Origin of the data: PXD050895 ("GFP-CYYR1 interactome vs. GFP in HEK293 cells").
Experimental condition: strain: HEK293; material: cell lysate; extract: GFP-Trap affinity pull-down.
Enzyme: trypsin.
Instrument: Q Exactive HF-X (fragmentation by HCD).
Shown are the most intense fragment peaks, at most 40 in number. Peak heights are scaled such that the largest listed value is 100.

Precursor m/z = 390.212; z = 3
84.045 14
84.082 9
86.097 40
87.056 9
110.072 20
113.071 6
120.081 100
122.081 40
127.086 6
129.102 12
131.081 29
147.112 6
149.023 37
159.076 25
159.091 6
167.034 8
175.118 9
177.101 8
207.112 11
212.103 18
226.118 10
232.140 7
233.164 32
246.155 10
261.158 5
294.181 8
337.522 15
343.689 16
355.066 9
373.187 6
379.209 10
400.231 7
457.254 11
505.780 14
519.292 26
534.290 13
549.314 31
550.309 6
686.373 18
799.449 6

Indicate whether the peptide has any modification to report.
No, there is none to report.

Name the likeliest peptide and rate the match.
TGPNLHGLFGR (almost certain)

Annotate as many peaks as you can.
86.10: Imm-L/I; 87.06: Imm-N; 110.07: Imm-H; 120.08: Imm-F; 131.08: a2; 159.08: b2; 175.12: y1; 212.10: internal-PN; 232.14: y2; 233.16: internal-LF-28; 261.16: internal-LF; 337.52: y9(3+); 343.69: y6(2+); 379.21: y3; 400.23: y7(2+); 457.25: y8(2+); 505.78: y9(2+); 534.29: y10(2+); 549.31: y5; 686.37: y6; 799.45: y7